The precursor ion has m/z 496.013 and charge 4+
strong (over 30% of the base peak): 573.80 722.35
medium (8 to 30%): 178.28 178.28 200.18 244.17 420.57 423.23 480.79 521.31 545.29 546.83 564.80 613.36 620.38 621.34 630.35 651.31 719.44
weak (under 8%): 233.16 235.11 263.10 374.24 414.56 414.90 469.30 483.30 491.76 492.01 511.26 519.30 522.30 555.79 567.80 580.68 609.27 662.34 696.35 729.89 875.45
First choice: FIDFAGAIGTLNVGHSHPK - good, 90%
Mods: none
Monoisotopic mass: 1980.0217 Da
Matched intensity: 60%
Precursor neutral mass: 1980.023 Da
Order taken from the database: F1-F4, A5-G6, T10-L11, N12-V13, G14-H17, P18-K19
Fragment assignments: 244.17: y2, 662.34: y6, 875.45: y8, 545.29: y10^2, 573.80: y11^2, 630.35: y12^2, 420.57: y12^3, 729.89: y15^2, 651.31: b6, 722.35: b7, 564.80: y11-18^2, 621.34: y12-18^2, 233.16: a2, 491.76: prec-17^4, 235.11: int. DF-28, 263.10: int. DF, 492.01: prec-17^4 isotope

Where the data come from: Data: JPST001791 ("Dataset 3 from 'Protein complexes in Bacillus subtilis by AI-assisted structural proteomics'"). Origin (species): Bacillus subtilis subsp. subtilis str. 168. Conditions of this sample: strain: 168; material: cells, soluble proteome; treatment: in-cell crosslinking with DSSO; extract: crosslinked peptides enriched by cation exchange and size exclusion chromatography. The protein sample was treated with trypsin for digestion. MS/MS acquired on Orbitrap Fusion Lumos.